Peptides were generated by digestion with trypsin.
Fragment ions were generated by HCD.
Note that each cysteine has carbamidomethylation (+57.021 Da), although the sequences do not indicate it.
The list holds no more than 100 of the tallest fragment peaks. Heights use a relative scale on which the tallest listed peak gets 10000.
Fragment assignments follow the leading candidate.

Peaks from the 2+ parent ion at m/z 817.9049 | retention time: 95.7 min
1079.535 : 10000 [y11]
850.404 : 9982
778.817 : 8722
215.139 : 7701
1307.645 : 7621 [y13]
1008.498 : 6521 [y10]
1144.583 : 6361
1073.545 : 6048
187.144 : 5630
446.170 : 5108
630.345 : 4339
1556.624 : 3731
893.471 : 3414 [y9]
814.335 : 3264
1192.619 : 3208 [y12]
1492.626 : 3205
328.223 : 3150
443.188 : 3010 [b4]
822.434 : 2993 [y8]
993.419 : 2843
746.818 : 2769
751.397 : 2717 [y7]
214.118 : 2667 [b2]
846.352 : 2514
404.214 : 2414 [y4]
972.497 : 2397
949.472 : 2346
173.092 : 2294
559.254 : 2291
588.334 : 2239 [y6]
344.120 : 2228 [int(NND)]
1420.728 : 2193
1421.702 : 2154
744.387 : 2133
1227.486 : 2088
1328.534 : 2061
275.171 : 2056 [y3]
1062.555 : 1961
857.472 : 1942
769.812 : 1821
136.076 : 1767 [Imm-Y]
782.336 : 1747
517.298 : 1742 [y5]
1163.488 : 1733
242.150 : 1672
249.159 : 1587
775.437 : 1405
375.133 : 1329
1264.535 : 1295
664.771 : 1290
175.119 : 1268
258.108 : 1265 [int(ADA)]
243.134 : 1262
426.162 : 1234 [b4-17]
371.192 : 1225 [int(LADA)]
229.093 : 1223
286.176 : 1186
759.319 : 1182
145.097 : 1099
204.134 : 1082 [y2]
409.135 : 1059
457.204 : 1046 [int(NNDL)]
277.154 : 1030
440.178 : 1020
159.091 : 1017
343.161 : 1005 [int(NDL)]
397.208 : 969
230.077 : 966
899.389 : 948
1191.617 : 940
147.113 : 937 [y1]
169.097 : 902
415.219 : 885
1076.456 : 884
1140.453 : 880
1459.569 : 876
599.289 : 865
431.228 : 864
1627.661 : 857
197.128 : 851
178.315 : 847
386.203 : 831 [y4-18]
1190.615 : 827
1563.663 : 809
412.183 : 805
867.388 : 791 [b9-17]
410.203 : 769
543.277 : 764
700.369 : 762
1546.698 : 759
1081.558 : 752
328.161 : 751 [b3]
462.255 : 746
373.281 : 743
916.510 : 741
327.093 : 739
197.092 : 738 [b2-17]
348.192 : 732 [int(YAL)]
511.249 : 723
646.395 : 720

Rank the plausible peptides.
VNNDLADAAYALEAGK
Match probability: 99%
Probably co-isolated: TAIEQLGIAPMTSM(ox)FSCGTHER, 3+, precursor 818.38. Ions: 173.09: b2, 175.12: y1, 286.18: b3, 415.22: b4, 543.28: b5, 599.29: y5, 759.32: y6, 846.35: y7, 993.42: y8, 1140.45: y9, 1227.49: y10, 1328.53: y11, 1459.57: y12, 1556.62: y13, 1627.66: y14